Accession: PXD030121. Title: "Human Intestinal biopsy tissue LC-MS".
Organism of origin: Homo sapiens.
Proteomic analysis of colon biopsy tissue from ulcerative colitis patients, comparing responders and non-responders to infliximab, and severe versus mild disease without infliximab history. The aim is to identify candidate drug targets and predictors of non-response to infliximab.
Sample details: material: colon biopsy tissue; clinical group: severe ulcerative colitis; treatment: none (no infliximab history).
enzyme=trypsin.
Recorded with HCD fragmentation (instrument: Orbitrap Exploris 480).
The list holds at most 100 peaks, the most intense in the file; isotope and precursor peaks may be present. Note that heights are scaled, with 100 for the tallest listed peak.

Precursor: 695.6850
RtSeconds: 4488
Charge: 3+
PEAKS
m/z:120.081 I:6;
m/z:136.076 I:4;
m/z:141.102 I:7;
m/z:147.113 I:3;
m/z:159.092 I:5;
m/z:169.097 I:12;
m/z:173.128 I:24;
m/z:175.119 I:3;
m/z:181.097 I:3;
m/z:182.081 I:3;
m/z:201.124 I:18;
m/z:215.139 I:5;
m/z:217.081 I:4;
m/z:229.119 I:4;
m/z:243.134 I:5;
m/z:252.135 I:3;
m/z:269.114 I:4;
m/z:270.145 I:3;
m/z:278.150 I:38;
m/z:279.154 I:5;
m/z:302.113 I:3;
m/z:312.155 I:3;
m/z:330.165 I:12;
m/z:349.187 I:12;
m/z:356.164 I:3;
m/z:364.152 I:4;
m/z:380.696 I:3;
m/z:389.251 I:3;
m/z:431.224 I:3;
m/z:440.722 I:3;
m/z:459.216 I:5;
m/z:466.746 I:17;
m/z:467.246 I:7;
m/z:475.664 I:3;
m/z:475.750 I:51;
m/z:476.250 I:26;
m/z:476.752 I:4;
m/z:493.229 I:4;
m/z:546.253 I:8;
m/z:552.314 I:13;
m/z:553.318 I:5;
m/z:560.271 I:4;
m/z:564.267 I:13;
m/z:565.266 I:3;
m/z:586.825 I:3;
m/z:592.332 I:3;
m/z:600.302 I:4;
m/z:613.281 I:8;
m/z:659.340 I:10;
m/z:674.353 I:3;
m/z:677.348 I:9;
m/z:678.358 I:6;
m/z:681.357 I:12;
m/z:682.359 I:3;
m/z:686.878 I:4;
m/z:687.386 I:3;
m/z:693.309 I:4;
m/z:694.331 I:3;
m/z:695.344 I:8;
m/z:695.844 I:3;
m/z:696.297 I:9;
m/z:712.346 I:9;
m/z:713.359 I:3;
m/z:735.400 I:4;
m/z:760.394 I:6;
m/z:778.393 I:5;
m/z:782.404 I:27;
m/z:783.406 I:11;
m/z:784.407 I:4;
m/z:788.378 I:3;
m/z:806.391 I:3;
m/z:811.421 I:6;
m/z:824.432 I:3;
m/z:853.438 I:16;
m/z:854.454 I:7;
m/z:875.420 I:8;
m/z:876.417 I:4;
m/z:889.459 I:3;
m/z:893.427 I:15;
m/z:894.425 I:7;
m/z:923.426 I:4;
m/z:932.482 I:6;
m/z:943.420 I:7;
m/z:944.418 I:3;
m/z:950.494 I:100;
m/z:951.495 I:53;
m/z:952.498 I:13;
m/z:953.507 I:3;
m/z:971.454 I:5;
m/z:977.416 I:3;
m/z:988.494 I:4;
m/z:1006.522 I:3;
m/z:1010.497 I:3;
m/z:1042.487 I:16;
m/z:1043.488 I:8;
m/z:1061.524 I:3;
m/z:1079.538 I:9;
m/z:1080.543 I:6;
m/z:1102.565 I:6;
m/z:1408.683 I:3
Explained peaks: 175.119 y1 +R, 389.251 y3 +TL, 552.314 y4 +Y, 681.357 y5 +E, 782.404 y6 +T, 853.438 y7 +A, 950.494 y8 +P, 475.750 y8 2+, 1079.538 y9 +E, 1408.683 y12 +TDL, 201.124 b2 +TV, 330.165 b3 +E, 493.229 b4 +Y, 564.267 b5 +A, 677.348 b6 +L, 778.393 b7 +T, 893.427 b8 +D, 932.482 y8-H2O, 466.746 y8-H2O 2+, 1061.524 y9-H2O, 312.155 b3-H2O, 546.253 b5-H2O, 659.340 b6-H2O, 760.394 b7-H2O, 875.420 b8-H2O, 988.494 b9-H2O, 173.128 a2, 141.102 internal-PA-CO, 169.097 internal-PA, 215.139 internal-LT, 217.081 internal-TD, 229.119 internal-VE, 243.134 internal-LE, 252.135 internal-PAT-H2O, 270.145 internal-PAT, 364.152 internal-EYA, 136.076 immonium Y, 467.246 y8-H2O 2+ iso1, 476.250 y8 2+ iso1, 476.752 y8 2+ iso2, 553.318 y4 iso1, 565.266 b5 iso1, 682.359 y5 iso1, 783.406 y6 iso1, 784.407 y6 iso2, 876.417 b8-H2O iso1, 894.425 b8 iso1, 951.495 y8 iso1, 952.498 y8 iso2, 953.507 y8 iso3, 1080.543 y9 iso1
Call: TVEYALTDLEPATEYTLR
Confidence: secure, 99%
Modified residues: none | Formula: C93H145N21O33 | Calculated monoisotopic mass: 2084.0314 Da | Precursor error: +0.9 ppm | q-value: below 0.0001 | Measured neutral mass: 2084.033 Da | Residues the ladder does not order: T1-V2, T16-L17